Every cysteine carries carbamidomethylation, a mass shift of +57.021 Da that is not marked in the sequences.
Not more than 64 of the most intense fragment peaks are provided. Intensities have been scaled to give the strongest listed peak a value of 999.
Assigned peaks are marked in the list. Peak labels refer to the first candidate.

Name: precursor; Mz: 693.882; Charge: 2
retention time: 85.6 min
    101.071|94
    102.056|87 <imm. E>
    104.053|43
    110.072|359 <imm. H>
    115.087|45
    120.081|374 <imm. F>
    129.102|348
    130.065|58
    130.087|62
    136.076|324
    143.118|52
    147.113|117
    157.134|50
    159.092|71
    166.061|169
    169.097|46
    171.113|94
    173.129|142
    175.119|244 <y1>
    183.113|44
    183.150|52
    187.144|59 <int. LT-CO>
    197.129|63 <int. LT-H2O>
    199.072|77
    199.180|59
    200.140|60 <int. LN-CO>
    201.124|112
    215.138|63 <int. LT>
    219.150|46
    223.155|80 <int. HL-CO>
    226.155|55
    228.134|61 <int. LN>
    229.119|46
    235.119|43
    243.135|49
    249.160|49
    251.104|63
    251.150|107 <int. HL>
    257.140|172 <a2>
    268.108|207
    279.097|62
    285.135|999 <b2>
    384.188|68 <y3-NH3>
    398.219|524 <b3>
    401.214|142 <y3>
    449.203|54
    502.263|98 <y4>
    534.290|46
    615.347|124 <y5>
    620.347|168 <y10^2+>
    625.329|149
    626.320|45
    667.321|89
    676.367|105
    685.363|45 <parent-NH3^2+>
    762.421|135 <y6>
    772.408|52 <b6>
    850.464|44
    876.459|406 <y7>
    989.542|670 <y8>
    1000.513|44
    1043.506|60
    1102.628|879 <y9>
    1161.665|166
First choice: FHLLNFLTPER (prob. 99%)
Mods: none | Chemical formula: C66H99N17O16 | Calculated monoisotopic mass: 1385.7456 Da | Intensity explained: 63% | Cleavages seen: 9 of 10 | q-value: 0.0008 | Neutral mass: 1385.749 Da | Termini: one end was not made by the enzyme

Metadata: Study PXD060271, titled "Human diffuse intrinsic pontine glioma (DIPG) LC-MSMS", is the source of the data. The sample was sourced from Homo sapiens. Recorded for this sample: material: cells; extract: anti-Flag immunoprecipitation. The digestion used trypsin. The mass spectrometer used was Q Exactive HF, with HCD as the fragmentation method.